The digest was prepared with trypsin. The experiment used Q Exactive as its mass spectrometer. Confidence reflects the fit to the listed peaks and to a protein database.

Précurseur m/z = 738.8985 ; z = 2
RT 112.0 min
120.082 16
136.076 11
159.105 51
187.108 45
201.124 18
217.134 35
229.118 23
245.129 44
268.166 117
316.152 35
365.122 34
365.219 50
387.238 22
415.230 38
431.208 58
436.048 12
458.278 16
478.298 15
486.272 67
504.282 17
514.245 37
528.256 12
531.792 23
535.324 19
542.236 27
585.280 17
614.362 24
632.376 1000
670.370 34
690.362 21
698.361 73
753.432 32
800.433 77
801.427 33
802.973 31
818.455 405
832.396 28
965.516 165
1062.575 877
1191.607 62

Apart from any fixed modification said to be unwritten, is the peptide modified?
None.

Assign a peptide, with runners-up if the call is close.
VSVEPFWPGLFAK [very high, 99%]

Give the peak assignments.
120.082: imm F, 187.108: b2, 201.124: y2-NH3, 217.134: PF-CO internal, 229.118: VE internal, 245.129: PF internal, 268.166: b3-H2O, 316.152: SVE internal, 365.219: y3, 415.230: PGLF internal, 431.208: PFW internal, 478.298: y4, 486.272: PGLFA internal, 528.256: PFWP internal, 531.792: y9²⁺, 535.324: y5, 585.280: PFWPG internal, 632.376: y6, 698.361: PFWPGL internal, 801.427: y7-NH3, 818.455: y7, 965.516: y8, 1062.575: y9, 1191.607: y10

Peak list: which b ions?
b2.